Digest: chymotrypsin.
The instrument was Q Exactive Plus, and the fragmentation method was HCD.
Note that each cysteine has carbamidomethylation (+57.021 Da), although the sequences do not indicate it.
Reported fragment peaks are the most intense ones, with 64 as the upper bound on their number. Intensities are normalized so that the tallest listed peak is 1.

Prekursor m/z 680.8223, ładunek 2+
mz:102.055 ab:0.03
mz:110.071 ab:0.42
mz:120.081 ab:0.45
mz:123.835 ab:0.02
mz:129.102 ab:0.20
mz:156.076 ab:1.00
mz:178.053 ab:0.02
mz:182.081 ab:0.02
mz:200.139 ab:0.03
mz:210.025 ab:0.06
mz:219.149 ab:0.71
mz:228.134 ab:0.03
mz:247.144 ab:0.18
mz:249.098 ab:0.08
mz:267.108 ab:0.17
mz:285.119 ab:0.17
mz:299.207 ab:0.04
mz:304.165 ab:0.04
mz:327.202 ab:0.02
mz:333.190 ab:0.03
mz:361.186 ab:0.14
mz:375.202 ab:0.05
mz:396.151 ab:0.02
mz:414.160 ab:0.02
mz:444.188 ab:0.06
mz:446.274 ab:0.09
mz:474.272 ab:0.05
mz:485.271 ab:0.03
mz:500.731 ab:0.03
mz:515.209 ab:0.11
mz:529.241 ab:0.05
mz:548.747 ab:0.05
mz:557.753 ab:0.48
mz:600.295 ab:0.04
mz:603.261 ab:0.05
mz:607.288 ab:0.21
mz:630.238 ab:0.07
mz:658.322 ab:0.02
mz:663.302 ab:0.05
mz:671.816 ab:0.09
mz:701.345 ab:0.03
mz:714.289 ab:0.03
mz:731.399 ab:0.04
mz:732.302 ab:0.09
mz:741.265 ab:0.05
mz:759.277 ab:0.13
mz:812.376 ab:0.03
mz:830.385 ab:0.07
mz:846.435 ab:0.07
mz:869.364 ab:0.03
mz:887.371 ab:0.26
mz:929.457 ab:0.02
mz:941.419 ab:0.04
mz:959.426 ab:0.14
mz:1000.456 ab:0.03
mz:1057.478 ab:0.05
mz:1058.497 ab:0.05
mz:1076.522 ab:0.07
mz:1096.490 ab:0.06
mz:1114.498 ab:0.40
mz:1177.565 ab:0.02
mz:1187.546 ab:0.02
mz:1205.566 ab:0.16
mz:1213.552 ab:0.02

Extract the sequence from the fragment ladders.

Precursor at m/z 680.8223 and 2+, hence neutral mass 1359.630 Da.

y series, read from the C-terminus, beginning at water plus a proton (19.018):
y1 156.076: +137.058 = H
y2 285.119: +129.043 = E
y3 414.160: +129.041 = E
y4 515.209: +101.049 = T
y5 630.238: +115.029 = D
y6 759.277: +129.039 = E
y7 887.371: +128.094 = K
y8 1000.456: +113.085 = L/I
y9 1057.478: +57.022 = G
y10 1114.498: +57.020 = G
The last y ion falls 246.14 short of MH+, which corresponds to possibly F + V

b ladder (N-terminus first), start = proton (1.007):
b2 247.144: +246.137 = possibly F + V
b3 304.165: +57.021 = G
b4 361.186: +57.021 = G
b5 474.272: +113.086 = L/I
b(n) 846.435: +372.163 = a mass that would fit W + W
b(n) 1076.522: +230.087 = possibly E + T
b(n) 1205.566: +129.044 = E
Step from the last b ion to MH+ less water: 137.06 = H

That gives <246.137>GGLKEDTEEH; these steps do not settle the rest. L = Leu or Ile.

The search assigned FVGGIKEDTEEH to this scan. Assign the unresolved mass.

246.137: FV, 246.137 by calculation
The whole peptide comes to 1359.631 Da, against 1359.630 measured.

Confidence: 0.99
Matched peaks: imm E 102.055 | imm H 110.071 | imm F 120.081 | y1 156.076 | a2 219.149 | internal GGI 228.134 | b2 247.144 | y2-H2O 267.108 | y2 285.119 | internal GIK 299.207 | b3 304.165 | internal VGGI 327.202 | a4 333.190 | b4 361.186 | y3-H2O 396.151 | y3 414.160 | y7++ 444.188 | a5 446.274 | b5 474.272 | y8++ 500.731 | y4 515.209 | y9++ 529.241 | y10-H2O++ 548.747 | y10++ 557.753 | y11++ 607.288 | y5 630.238 | p-H2O++ 671.816 | y6-H2O 741.265 | y6 759.277 | b8 846.435 | y7-H2O 869.364 | y7 887.371 | y8 1000.456 | y9 1057.478 | b10 1076.522 | y10-H2O 1096.490 | y10 1114.498 | a11 1177.565 | b11-H2O 1187.546 | b11 1205.566